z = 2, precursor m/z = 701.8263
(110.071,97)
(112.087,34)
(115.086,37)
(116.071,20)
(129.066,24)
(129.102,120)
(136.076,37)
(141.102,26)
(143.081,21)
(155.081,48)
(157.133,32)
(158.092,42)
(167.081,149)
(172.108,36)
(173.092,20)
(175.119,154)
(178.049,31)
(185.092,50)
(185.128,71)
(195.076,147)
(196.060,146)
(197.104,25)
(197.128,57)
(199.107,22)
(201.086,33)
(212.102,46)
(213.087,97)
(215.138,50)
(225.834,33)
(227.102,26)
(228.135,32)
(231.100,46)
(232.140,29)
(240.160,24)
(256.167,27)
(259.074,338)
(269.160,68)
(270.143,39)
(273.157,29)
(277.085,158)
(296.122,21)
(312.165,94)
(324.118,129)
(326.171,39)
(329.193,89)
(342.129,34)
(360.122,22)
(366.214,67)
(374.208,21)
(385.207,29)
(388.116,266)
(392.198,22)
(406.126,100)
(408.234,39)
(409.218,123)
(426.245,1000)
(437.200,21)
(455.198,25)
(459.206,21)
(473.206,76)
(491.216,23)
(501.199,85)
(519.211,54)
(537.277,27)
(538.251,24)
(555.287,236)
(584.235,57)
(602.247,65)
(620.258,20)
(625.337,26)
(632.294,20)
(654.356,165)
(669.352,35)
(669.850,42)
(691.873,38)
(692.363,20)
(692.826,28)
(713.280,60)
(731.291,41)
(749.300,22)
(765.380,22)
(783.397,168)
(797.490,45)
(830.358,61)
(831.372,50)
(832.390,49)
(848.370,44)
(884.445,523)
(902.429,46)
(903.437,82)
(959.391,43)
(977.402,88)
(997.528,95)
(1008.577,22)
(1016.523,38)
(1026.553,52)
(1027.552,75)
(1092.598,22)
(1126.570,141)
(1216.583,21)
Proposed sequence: EM(ox)EITEVEPPGR
Certainty: 0.99
PTMs: oxidation on M2; Elemental formula: C58H95N15O23S; Calculated mass: 1401.6446 Da; Precursor error: -4.7 ppm; Matched intensity: 64%; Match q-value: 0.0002; Source protein: Bromodomain-containing protein 7 (BRD7, Q9NPI1); Species: Homo sapiens; Observed mass: 1401.638 Da; Order not shown by the fragments: E1-M2
Peak annotations: 175.119: y1, 232.140: y2, 329.193: y3, 426.245: y4, 555.287: y5, 654.356: y6, 783.397: y7, 884.445: y8, 997.528: y9, 1126.570: y10, 277.085: b2, 406.126: b3, 519.211: b4, 620.258: b5, 749.300: b6, 848.370: b7, 977.402: b8, 158.092: y1-NH3, 312.165: y3-NH3, 408.234: y4-H2O, 409.218: y4-NH3, 537.277: y5-H2O, 765.380: y7-H2O, 213.087: b2-CH4SO, 259.074: b2-H2O, 342.129: b3-CH4SO, 388.116: b3-H2O, 501.199: b4-H2O, 602.247: b5-H2O, 731.291: b6-H2O, 830.358: b7-H2O, 959.391: b8-H2O, 491.216: a4, 692.826: parent-H2O^2+, 155.081: internal-PG, 197.128: internal-IT-H2O, 199.107: internal-EP-CO, 215.138: internal-IT, 227.102: internal-EP, 326.171: internal-VEP, 459.206: internal-TEVE, 112.087: imm. R-NH3
Further peaks fit a co-eluting peptide: IAAEIAQAEEQAR (2+, m/z 700.36): 185.128: b2, 256.167: b3, 385.207: b4, 632.294: y5, 902.429: y8

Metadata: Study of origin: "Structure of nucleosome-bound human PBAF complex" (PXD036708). The sample comes from Homo sapiens. Recorded for this sample: strain: Expi293F; material: purified recombinant PBAF complex bound to acetylated nucleosome; treatment: DSS cross-linking with ADP-BeF3. Proteolysis was carried out with trypsin. Peptides were fragmented with HCD and the spectra were recorded on Q Exactive.